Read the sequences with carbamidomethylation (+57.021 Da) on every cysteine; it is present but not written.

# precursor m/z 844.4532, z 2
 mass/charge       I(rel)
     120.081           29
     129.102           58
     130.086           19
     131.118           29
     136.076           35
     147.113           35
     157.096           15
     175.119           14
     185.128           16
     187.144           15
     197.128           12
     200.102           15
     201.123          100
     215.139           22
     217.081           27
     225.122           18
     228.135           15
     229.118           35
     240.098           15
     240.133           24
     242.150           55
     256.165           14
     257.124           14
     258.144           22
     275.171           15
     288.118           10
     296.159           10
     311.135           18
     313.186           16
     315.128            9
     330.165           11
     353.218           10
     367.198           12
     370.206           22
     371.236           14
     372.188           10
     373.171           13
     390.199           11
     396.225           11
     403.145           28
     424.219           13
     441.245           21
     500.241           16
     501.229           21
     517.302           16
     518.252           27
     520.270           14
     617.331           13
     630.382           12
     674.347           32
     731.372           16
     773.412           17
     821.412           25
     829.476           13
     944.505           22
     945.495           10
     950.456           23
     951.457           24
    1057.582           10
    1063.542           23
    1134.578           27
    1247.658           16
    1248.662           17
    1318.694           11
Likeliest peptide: LQQALALEFGVQQDK, 99%
Elemental formula: C75H122N20O24; Calculated mass: 1686.8941 Da; Error: -1.3 ppm; Explained intensity: 46%; Bonds covered: 12 of 14
Peak assignments:
147.113  y1
390.199  y3
518.252  y4
617.331  y5
674.347  y6
821.412  y7
950.456  y8
1063.542  y9
1134.578  y10
1247.658  y11
1318.694  y12
242.150  b2
370.206  b3
441.245  b4
129.102  y1-18
130.086  y1-17
372.188  y3-18
373.171  y3-17
500.241  y4-18
501.229  y4-17
225.122  b2-17
424.219  b4-17
256.165  internal ALA
313.186  internal QAL
120.081  imm. F
951.457  y8 iso1
1248.662  y11 iso1

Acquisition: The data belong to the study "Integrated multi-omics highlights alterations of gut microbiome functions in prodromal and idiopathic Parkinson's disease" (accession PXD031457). Fecal proteins reduced (DTT), alkylated (iodoacetamide), SP3 bead clean-up, trypsin digestion, two peptide elution fractions; nanoLC on Acclaim PepMap C18 coupled via TriVersa NanoMate to Q Exactive HF, full MS 350-1550 m/z at 120,000 resolution, label-free. Proteolysis: trypsin. Measurements were performed with Q Exactive HF as the instrument.